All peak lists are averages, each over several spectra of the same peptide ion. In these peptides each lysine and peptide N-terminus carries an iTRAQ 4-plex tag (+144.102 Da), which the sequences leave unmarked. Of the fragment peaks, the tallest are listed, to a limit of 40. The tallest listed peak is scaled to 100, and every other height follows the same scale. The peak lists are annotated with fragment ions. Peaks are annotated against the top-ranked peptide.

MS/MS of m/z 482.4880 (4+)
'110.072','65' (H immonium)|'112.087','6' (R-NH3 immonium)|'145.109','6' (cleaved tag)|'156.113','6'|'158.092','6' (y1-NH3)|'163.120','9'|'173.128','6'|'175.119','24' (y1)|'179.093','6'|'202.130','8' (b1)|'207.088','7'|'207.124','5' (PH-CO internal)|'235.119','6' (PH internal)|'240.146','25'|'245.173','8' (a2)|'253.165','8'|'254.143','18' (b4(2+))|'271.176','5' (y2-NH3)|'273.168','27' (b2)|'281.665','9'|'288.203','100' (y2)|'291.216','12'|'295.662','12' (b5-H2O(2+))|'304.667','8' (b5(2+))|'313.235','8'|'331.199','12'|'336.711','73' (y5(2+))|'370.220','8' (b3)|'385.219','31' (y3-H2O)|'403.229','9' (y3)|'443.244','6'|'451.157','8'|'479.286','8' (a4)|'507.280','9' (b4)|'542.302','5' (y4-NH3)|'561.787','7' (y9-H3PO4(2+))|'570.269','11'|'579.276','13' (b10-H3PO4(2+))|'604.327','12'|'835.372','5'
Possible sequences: {"GAPHTVS[Phospho]HEDIRDLR": 0.90, "GAPHT[Phospho]VSHEDIRDLR": 0.05}
The peaks do not settle the modification site.
Elemental formula: C75[13C]3H128N26[15N]O28P
Share of listed intensity explained: 76%
Bond coverage: 9 of 14

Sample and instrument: The sample was sourced from Mus musculus. Fragmentation technique: HCD.